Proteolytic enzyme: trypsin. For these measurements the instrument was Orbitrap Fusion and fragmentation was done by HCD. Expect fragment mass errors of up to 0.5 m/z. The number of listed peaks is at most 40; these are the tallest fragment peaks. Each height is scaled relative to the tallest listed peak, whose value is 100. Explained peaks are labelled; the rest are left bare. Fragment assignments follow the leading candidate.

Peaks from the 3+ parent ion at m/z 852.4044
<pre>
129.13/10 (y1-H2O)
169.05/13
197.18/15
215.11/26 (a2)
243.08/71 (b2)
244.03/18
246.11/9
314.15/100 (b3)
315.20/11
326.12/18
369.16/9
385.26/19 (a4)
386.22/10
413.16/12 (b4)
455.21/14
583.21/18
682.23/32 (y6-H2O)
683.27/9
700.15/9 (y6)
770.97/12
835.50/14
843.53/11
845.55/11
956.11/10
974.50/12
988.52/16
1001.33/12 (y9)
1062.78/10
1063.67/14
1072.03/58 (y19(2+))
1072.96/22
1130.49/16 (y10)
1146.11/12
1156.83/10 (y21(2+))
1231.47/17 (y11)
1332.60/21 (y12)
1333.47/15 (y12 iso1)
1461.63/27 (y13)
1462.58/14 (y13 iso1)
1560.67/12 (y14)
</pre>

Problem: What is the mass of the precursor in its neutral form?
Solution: 2554.191 Da, i.e. (m/z − 1.00728) × 3.

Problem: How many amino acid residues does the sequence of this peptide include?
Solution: Number of residues: 23.

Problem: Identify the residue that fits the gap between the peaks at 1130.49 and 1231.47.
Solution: Gap of 100.98 observed, consistent with residue mass 101.05 for threonine (T).

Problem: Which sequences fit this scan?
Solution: IEAVPVEEQVETTETEATEEHGK, probability 0.99